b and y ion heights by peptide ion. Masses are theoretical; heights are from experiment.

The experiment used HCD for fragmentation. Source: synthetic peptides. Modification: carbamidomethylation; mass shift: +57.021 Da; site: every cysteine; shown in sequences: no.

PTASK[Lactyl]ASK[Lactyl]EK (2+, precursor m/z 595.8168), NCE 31
- 1093.573 ... 37 (y9)
- 1044.521 ... 2 (b9)
- 992.526 ... 100 (y8)
- 921.489 ... 38 (y7)
- 834.457 ... 19 (y6)
- 634.341 ... 44 (y5)
- 628.330 ... 8 (b6)
- 563.304 ... 43 (y4)
- 557.293 ... 10 (b5)
- 547.290 ... 4 (y9^2)
- 522.764 ... 3 (b9^2)
- 476.271 ... 16 (y3)
- 417.732 ... 2 (y6^2)
- 357.177 ... 9 (b4)
- 276.155 ... 14 (y2)
- 270.145 ... 19 (b3)
- 199.108 ... 45 (b2)
- 147.113 ... 40 (y1)

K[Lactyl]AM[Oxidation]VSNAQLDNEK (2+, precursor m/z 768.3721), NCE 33
- 1389.631 ... 33 (b12)
- 1335.621 ... 8 (y12)
- 1264.584 ... 14 (y11)
- 1260.589 ... 14 (b11)
- 1117.548 ... 31 (y10)
- 1018.480 ... 55 (y9)
- 931.448 ... 17 (y8)
- 817.405 ... 18 (y7)
- 746.368 ... 13 (y6)
- 719.339 ... 17 (b6)
- 618.309 ... 12 (y5)
- 605.296 ... 6 (b5)
- 518.264 ... 7 (b4)
- 505.225 ... 19 (y4)
- 419.196 ... 44 (b3)
- 390.198 ... 15 (y3)
- 276.155 ... 13 (y2)
- 272.160 ... 41 (b2)
- 147.113 ... 100 (y1)

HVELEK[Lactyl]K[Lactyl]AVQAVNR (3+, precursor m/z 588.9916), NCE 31
- 1178.642 ... 7 (b9)
- 1079.573 ... 27 (b8)
- 1008.536 ... 18 (b7)
- 957.548 ... 19 (y8)
- 808.420 ... 47 (b6)
- 757.432 ... 58 (y7)
- 686.394 ... 67 (y6)
- 608.304 ... 32 (b5)
- 587.326 ... 100 (y5)
- 579.336 ... 1 (y9^2)
- 540.290 ... 12 (b8^2)
- 504.772 ... 19 (b7^2)
- 479.261 ... 20 (b4)
- 459.267 ... 44 (y4)
- 404.714 ... 1 (b6^2)
- 388.230 ... 20 (y3)
- 379.219 ... 1 (y7^2)
- 366.177 ... 7 (b3)
- 343.701 ... 3 (y6^2)
- 304.656 ... 1 (b5^2)
- 294.167 ... 8 (y5^2)
- 289.162 ... 18 (y2)
- 240.134 ... 1 (b4^2)
- 237.135 ... 21 (b2)
- 194.619 ... 1 (y3^2)
- 175.119 ... 48 (y1)
- 119.071 ... 1 (b2^2)

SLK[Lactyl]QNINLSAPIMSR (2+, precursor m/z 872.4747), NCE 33
- 1343.710 ... 23 (y12)
- 1215.651 ... 45 (y11)
- 1101.609 ... 33 (y10)
- 988.524 ... 100 (y9)
- 874.482 ... 36 (y8)
- 761.397 ... 82 (y7)
- 756.425 ... 16 (b6)
- 674.365 ... 36 (y6)
- 643.341 ... 11 (b5)
- 603.328 ... 90 (y5)
- 529.298 ... 6 (b4)
- 506.276 ... 5 (y4)
- 401.239 ... 73 (b3)
- 393.191 ... 14 (y3)
- 262.151 ... 22 (y2)
- 201.123 ... 20 (b2)
- 175.119 ... 36 (y1)

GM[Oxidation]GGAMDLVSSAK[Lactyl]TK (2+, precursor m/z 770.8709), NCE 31
- 1336.678 ... 30 (y13)
- 1279.656 ... 11 (y12)
- 1222.635 ... 23 (y11)
- 1151.598 ... 39 (y10)
- 905.530 ... 26 (y8)
- 848.364 ... 14 (b9)
- 792.446 ... 41 (y7)
- 693.378 ... 100 (y6)
- 636.212 ... 17 (b7)
- 606.346 ... 16 (y5)
- 519.314 ... 20 (y4)
- 448.277 ... 26 (y3)
- 262.086 ... 22 (b3)
- 248.160 ... 31 (y2)
- 205.064 ... 76 (b2)
- 147.113 ... 33 (y1)

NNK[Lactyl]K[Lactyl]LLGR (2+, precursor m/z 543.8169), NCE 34
- 972.584 ... 7 (y7)
- 858.541 ... 57 (y6)
- 855.493 ... 1 (b6)
- 742.409 ... 2 (b5)
- 658.425 ... 100 (y5)
- 629.325 ... 6 (b4)
- 486.795 ... 3 (y7^2)
- 458.309 ... 75 (y4)
- 429.774 ... 11 (y6^2)
- 429.209 ... 30 (b3)
- 345.224 ... 54 (y3)
- 329.716 ... 1 (y5^2)
- 315.166 ... 6 (b4^2)
- 232.140 ... 69 (y2)
- 229.093 ... 12 (b2)
- 175.119 ... 18 (y1)

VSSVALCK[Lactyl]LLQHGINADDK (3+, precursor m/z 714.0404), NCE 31
- 1423.754 ... 10 (y12)
- 1223.638 ... 43 (y11)
- 1143.644 ... 1 (b10)
- 1110.554 ... 51 (y10)
- 1021.023 ... 13 (y18^2)
- 997.470 ... 18 (y9)
- 933.991 ... 1 (y16^2)
- 917.476 ... 6 (b8)
- 884.457 ... 4 (y15^2)
- 869.411 ... 48 (y8)
- 848.938 ... 9 (y14^2)
- 733.395 ... 17 (b13^2)
- 732.352 ... 59 (y7)
- 717.360 ... 7 (b7)
- 712.381 ... 40 (y12^2)
- 675.331 ... 18 (y6)
- 612.323 ... 26 (y11^2)
- 562.247 ... 31 (y5)
- 555.781 ... 16 (y10^2)
- 448.204 ... 25 (y4)
- 444.245 ... 20 (b5)
- 435.209 ... 22 (y8^2)
- 377.167 ... 30 (y3)
- 373.208 ... 24 (b4)
- 274.140 ... 54 (b3)
- 262.140 ... 96 (y2)
- 189.087 ... 4 (y3^2)
- 187.108 ... 100 (b2)
- 147.113 ... 63 (y1)

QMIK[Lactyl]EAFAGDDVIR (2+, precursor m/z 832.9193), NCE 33
- 1405.732 ... 11 (y12)
- 1292.648 ... 23 (y11)
- 1092.532 ... 31 (y10)
- 963.489 ... 15 (y9)
- 920.455 ... 21 (b7)
- 892.452 ... 20 (y8)
- 745.384 ... 18 (y7)
- 674.347 ... 12 (y6)
- 502.298 ... 9 (y4)
- 387.271 ... 7 (y3)
- 373.196 ... 12 (y7^2)
- 373.190 ... 12 (b3)
- 288.203 ... 17 (y2)
- 260.106 ... 10 (b2)
- 175.119 ... 100 (y1)

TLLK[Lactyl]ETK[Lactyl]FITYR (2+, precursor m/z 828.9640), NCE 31
- 1442.789 ... 16 (y10)
- 1329.705 ... 45 (y9)
- 1319.746 ... 1 (b10)
- 1218.698 ... 1 (b9)
- 1129.589 ... 100 (y8)
- 1105.614 ... 1 (b8)
- 1000.546 ... 42 (y7)
- 958.546 ... 3 (b7)
- 899.499 ... 19 (y6)
- 741.908 ... 1 (b11^2)
- 699.382 ... 25 (y5)
- 665.356 ... 5 (y9^2)
- 660.376 ... 2 (b10^2)
- 657.382 ... 5 (b5)
- 553.311 ... 10 (b8^2)
- 552.314 ... 25 (y4)
- 528.339 ... 8 (b4)
- 450.253 ... 1 (y6^2)
- 439.230 ... 31 (y3)
- 338.182 ... 10 (y2)
- 328.223 ... 14 (b3)
- 215.139 ... 87 (b2)
- 175.119 ... 25 (y1)

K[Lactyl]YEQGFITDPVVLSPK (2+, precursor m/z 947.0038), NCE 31
- 1692.884 ... 3 (y15)
- 1529.821 ... 12 (y14)
- 1449.726 ... 1 (b12)
- 1400.778 ... 4 (y13)
- 1350.658 ... 1 (b11)
- 1272.720 ... 46 (y12)
- 1215.698 ... 18 (y11)
- 1154.536 ... 3 (b9)
- 1068.630 ... 39 (y10)
- 1039.510 ... 5 (b8)
- 955.546 ... 38 (y9)
- 938.462 ... 8 (b7)
- 854.498 ... 21 (y8)
- 825.378 ... 8 (b6)
- 765.414 ... 2 (y14^2)
- 739.471 ... 100 (y7)
- 678.309 ... 11 (b5)
- 621.288 ... 13 (b4)
- 608.353 ... 4 (y11^2)
- 543.350 ... 20 (y5)
- 493.229 ... 56 (b3)
- 444.282 ... 32 (y4)
- 364.187 ... 80 (b2)
- 331.198 ... 43 (y3)
- 244.166 ... 51 (y2)
- 147.113 ... 14 (y1)

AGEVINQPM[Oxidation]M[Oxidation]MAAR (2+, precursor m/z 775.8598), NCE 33
- 1194.543 ... 14 (y10)
- 1081.459 ... 38 (y9)
- 967.416 ... 11 (y8)
- 839.357 ... 87 (y7)
- 712.362 ... 14 (b7)
- 584.304 ... 11 (b6)
- 470.261 ... 14 (b5)
- 357.177 ... 67 (b4)
- 317.193 ... 10 (y3)
- 258.108 ... 100 (b3)
- 175.119 ... 78 (y1)
- 129.066 ... 34 (b2)

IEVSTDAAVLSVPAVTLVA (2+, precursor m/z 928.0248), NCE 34
- 999.536 ... 29 (b10)
- 886.452 ... 59 (b9)
- 787.383 ... 58 (b8)
- 716.346 ... 17 (b7)
- 670.413 ... 16 (y7)
- 645.309 ... 9 (b6)
- 530.282 ... 8 (b5)
- 429.234 ... 11 (b4)
- 342.202 ... 31 (b3)
- 243.134 ... 100 (b2)
- 189.123 ... 29 (y2)

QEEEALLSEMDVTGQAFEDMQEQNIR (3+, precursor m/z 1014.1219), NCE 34
- 1666.749 ... 27 (y14)
- 1565.701 ... 26 (y13)
- 1380.621 ... 51 (y11)
- 1309.584 ... 100 (y10)
- 1275.541 ... 13 (b11)
- 1162.516 ... 71 (y9)
- 1033.473 ... 51 (y8)
- 918.446 ... 54 (y7)
- 900.431 ... 19 (b8)
- 813.399 ... 14 (b7)
- 787.406 ... 48 (y6)
- 700.315 ... 33 (b6)
- 659.347 ... 42 (y5)
- 587.231 ... 30 (b5)
- 530.305 ... 39 (y4)
- 402.246 ... 18 (y3)
- 288.203 ... 26 (y2)
- 258.108 ... 28 (b2)
- 175.119 ... 75 (y1)

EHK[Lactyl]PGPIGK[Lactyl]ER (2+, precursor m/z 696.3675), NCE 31
- 1262.685 ... 1 (y10)
- 1217.616 ... 1 (b10)
- 1125.626 ... 11 (y9)
- 925.510 ... 100 (y8)
- 828.457 ... 4 (y7)
- 771.436 ... 6 (y6)
- 718.352 ... 6 (b6)
- 674.383 ... 3 (y5)
- 631.846 ... 2 (y10^2)
- 621.299 ... 1 (b5)
- 563.317 ... 7 (y9^2)
- 561.299 ... 4 (y4)
- 544.790 ... 1 (b9^2)
- 467.225 ... 47 (b3)
- 414.732 ... 1 (y7^2)
- 304.162 ... 2 (y2)
- 267.109 ... 47 (b2)
- 175.119 ... 15 (y1)